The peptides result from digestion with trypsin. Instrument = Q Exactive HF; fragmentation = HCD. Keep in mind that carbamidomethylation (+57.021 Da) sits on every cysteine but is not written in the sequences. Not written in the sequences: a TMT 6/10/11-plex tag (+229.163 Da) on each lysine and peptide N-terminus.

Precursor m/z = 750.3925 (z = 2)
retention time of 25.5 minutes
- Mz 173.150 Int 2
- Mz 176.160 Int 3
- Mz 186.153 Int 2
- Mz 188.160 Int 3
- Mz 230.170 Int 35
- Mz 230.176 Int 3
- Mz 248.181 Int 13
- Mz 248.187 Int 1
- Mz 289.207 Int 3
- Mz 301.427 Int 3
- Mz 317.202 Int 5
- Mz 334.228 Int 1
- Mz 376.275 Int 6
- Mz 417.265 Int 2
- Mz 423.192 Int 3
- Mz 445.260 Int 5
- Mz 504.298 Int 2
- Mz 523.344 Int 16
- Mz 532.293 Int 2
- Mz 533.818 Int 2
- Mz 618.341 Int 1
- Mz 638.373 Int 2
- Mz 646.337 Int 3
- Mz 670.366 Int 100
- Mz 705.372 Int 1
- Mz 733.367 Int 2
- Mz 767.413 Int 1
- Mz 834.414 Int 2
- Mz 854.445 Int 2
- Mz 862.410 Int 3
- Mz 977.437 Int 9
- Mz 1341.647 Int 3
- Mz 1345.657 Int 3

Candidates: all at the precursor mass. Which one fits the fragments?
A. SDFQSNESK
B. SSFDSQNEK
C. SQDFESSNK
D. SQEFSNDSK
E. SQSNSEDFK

SQSNSEDFK (E).

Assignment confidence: confident, 99%
Peak identities:
- tag ion, 230.17
- y2, 523.34
- b7, 977.44
- y1, 376.28
- b1, 317.20
- b2, 445.26
- b4, 646.34
- a1, 289.21
- b6, 862.41
- y3, 638.37
- a3, 504.30
- a2, 417.27
- b3, 532.29
- y5, 854.45
- b5, 733.37
- a6, 834.41
- a5, 705.37
- y4, 767.41
- a4, 618.34